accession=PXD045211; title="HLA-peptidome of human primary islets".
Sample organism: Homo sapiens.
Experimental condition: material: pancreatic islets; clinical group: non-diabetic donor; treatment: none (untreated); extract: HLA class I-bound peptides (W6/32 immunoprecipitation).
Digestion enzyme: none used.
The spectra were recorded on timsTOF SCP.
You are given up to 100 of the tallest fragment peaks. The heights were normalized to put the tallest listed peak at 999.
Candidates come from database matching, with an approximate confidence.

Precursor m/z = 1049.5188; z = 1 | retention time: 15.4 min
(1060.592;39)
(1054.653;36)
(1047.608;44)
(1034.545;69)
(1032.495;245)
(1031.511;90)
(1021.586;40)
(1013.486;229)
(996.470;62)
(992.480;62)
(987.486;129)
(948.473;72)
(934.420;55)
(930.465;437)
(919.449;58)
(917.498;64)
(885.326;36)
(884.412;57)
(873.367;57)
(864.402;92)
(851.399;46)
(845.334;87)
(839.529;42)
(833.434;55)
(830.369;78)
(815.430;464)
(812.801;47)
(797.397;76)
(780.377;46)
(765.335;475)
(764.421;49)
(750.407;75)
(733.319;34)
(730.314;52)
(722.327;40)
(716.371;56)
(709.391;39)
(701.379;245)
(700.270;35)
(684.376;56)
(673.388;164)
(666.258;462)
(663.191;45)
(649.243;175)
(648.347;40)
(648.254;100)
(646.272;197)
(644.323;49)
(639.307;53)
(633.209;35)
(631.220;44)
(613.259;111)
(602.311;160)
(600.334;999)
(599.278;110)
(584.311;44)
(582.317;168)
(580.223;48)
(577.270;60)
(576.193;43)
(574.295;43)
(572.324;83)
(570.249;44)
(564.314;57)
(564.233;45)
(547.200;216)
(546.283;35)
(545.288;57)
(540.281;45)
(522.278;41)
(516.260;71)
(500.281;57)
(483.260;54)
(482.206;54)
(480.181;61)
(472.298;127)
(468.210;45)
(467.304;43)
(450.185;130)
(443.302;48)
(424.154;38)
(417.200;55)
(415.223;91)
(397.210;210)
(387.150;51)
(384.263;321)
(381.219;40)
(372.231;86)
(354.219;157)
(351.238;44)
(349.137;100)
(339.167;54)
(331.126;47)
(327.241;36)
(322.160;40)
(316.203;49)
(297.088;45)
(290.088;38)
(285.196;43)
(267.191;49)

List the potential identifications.
GKVVSETNDT [secure]

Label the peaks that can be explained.
b3	285.196
internal KVV	327.241
y3-H2O	331.126
y3	349.137
b4	384.263
internal VVSE	415.223
internal VSET	417.200
y4	450.185
b6-H2O	582.317
b6	600.334
y6-H2O	648.254
y6-NH3	649.243
y6	666.258
a7	673.388
b7-NH3	684.376
b7	701.379
y7	765.335
b8-H2O	797.397
b8	815.430
y8	864.402
b9	930.465
y9	992.480
parent-H2O	1031.511
parent-NH3	1032.495

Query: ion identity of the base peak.
m/z 600.334 is b6: the first 6 residues (GKVVSE), charge 1+.

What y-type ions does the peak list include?
y3, y4, y6, y7, y8 and y9.

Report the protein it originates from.
Keratin, type I cytoskeletal 18 (KRT18, P05783), residues 416 to 425.

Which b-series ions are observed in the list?
b3, b4, b6, b7, b8 and b9.